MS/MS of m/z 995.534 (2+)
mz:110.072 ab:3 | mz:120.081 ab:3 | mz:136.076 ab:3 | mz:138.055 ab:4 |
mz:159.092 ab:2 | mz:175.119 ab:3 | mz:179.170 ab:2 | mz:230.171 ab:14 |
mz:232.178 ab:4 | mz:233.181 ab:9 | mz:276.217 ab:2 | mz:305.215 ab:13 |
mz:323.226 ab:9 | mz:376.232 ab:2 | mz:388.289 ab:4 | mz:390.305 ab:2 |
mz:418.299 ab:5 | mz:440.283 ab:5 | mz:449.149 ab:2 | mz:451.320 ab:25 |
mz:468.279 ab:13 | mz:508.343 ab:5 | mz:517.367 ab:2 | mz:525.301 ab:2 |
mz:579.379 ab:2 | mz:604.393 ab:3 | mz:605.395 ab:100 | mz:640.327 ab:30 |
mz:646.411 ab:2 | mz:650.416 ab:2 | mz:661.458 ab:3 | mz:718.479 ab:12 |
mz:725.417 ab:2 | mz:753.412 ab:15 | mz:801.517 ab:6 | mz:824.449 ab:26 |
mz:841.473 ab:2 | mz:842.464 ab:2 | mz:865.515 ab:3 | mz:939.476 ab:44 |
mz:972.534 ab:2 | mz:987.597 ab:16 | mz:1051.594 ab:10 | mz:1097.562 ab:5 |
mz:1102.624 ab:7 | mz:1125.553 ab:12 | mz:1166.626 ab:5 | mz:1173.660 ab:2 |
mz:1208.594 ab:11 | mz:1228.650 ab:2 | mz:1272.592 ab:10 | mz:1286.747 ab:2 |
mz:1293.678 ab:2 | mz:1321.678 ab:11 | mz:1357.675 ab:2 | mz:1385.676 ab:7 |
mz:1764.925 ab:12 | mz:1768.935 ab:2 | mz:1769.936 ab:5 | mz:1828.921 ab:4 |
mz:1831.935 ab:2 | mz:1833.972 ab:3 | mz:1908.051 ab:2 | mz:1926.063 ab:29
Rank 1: [TMTpro]-YGDLAN[Deamidated]WM[Oxidation]IPGK[TMTpro] - 99%
Monoisotopic mass: 1989.0527 Da; From protein: Succinyl-CoA:3-ketoacid-coenzyme A transferase (OXCT1, A0A9F2KWL1); Protein positions: 418-429; Neutral mass: 1989.053 Da; Order not shown by the fragments: none
Annotation:
- 136.076: imm Y
- 159.092: imm W
- 305.215: tag ion
- 440.283: a1
- 449.149: N[Deamidated]WM[Oxidation] internal
- 451.320: y1
- 468.279: b1
- 508.343: y2
- 525.301: b2
- 605.395: y3
- 640.327: b3
- 718.479: y4
- 725.417: a4
- 753.412: b4
- 801.517: y5-CH4SO
- 824.449: b5
- 865.515: y5
- 939.476: b6
- 987.597: y6-CH4SO
- 1051.594: y6
- 1097.562: a7
- 1102.624: y7-CH4SO
- 1125.553: b7
- 1166.626: y7
- 1173.660: y8-CH4SO
- 1208.594: b8-CH4SO
- 1272.592: b8
- 1286.747: y9-CH4SO
- 1321.678: b9-CH4SO
- 1357.675: a9
- 1385.676: b9

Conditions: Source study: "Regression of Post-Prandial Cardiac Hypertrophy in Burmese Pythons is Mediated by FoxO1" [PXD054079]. Taxonomy: Python bivittatus. Conditions of this sample: material: heart ventricle tissue; mixed: pooled feeding timepoints (TMT multiplex). Proteins were subjected to digestion with trypsin. Instrument: Q Exactive HF-X. Processing: isotope clusters collapsed and converted to charge 1; other peaks left as measured.